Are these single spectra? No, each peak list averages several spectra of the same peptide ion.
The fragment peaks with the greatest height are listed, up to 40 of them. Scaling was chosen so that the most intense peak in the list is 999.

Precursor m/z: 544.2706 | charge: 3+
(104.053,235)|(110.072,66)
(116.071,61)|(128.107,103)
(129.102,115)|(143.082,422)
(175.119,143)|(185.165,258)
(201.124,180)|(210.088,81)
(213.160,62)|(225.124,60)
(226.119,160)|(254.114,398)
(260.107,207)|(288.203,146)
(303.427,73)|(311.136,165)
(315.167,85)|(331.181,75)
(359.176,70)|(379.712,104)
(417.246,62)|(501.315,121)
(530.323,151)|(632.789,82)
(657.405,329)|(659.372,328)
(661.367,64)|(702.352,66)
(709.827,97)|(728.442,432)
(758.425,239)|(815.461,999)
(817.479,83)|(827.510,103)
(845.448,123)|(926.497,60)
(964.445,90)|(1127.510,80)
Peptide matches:
1. LVGPHYFDGDNQLR	99%
Mods: none
Chemical formula: C73H107N21O22
Monoisotopic mass: 1629.7900 Da
Bonds covered: 7 of 13
Stretches of unproven order: L1-V2, G3-P4, F7-D8, G9-Q12
Assignments:
ion	m/z
y1	175.119
y2	288.203
y6	702.352
y8	964.445
y9	1127.510
y10^2+	632.789
y12^2+	709.827
b2	213.160
a2	185.165
imm H	110.072

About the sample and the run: Biological source: Escherichia coli. Fragmentation used: HCD.